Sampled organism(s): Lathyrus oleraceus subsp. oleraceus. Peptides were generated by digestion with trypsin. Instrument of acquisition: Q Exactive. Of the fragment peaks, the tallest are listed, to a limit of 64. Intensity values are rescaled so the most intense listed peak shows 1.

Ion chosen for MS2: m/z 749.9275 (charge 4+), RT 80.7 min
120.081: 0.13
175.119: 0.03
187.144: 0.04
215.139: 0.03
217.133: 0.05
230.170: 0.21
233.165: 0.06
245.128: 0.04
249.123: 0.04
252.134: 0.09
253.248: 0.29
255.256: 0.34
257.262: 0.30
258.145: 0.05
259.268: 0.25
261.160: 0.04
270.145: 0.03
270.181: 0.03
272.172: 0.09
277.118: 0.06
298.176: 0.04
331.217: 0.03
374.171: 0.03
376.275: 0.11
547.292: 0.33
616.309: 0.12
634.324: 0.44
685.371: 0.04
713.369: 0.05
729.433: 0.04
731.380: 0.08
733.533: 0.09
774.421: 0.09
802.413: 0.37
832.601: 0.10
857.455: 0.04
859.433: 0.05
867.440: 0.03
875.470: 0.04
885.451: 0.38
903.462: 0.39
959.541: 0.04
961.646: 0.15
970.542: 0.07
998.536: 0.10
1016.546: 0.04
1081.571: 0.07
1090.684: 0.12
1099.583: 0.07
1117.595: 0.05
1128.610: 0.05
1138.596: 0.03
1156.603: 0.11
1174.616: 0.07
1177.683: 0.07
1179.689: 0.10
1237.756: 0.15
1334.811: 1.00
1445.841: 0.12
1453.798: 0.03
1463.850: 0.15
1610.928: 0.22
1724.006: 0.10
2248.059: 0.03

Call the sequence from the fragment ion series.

Precursor record: m/z 749.9275 | charge 4+ | neutral mass 2995.681 Da.

y series, read from the C-terminus, starting from water plus a proton (19.018):
y1 376.275: +357.257 = K(+229.16)
y2 733.533: +357.258 = K(+229.16)
y3 832.601: +99.068 = V
y4 961.646: +129.045 = E
y5 1090.684: +129.038 = E
y6 1237.756: +147.072 = F
y7 1334.811: +97.055 = P
y8 1463.850: +129.039 = E
y9 1610.928: +147.078 = F
y10 1724.006: +113.078 = L/I
From: last y ion; to: whole peptide (MH+); difference: 1272.68 = an unresolved gap

b ions: N-terminus first, starting mass one proton (1.007):
b1 331.217: +330.210 = T with the terminal +229.16
b3 547.292: +216.075 = a gap that fits C + L/I, or D + T, or E + S (order open)
b4 634.324: +87.032 = S
b5 731.380: +97.056 = P
b6 802.413: +71.033 = A
b7 903.462: +101.049 = T
b8 1016.546: +113.084 = L/I
b9 1117.595: +101.049 = T
b10 1174.616: +57.021 = G

b 1174.616 plus y 1724.006 differs from the neutral mass plus two protons by 99.07 = V

Together the steps give [TMT6plex]-T[gap 216.075]SPATLTGVLFEPFEEVK[TMT6plex]K[TMT6plex], with each open stretch written as its mass. I and L are not distinguished.

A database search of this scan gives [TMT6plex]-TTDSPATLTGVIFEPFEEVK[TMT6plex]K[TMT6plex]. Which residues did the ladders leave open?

TD weighs 216.075, for the gap of 216.075.
Peptide mass: 2995.673 Da (calculated).

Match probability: 0.99
Interpreted peaks: 376.28: y1 +K[TMT6plex] | 733.53: y2 +K[TMT6plex] | 832.60: y3 +V | 961.65: y4 +E | 1090.68: y5 +E | 1237.76: y6 +F | 1334.81: y7 +P | 1463.85: y8 +E | 1610.93: y9 +F | 1724.01: y10 +I | 331.22: b1 +[TMT6plex]-T | 547.29: b3 +TD | 634.32: b4 +S | 731.38: b5 +P | 802.41: b6 +A | 903.46: b7 +T | 1016.55: b8 +L | 1117.60: b9 +T | 1174.62: b10 +G | 1445.84: y8-18 | 616.31: b4-18 | 713.37: b5-18 | 885.45: b7-18 | 998.54: b8-18 | 1099.58: b9-18 | 1156.60: b10-18 | 774.42: a6 | 875.47: a7 | 187.14: int(TL-28) | 215.14: int(TL) | 217.13: int(PF-28) | 233.17: int(IF-28) | 245.13: int(PF) | 249.12: int(FE-28) | 252.13: int(PAT-18) | 258.15: int(TGV) | 261.16: int(IF) | 270.15: int(PAT) | 270.18: int(GVI) | 277.12: int(FE) | 374.17: int(FEP) | 959.54: int(PFEEVK[TMT6plex]) | 120.08: immonium F | 230.17: whole tag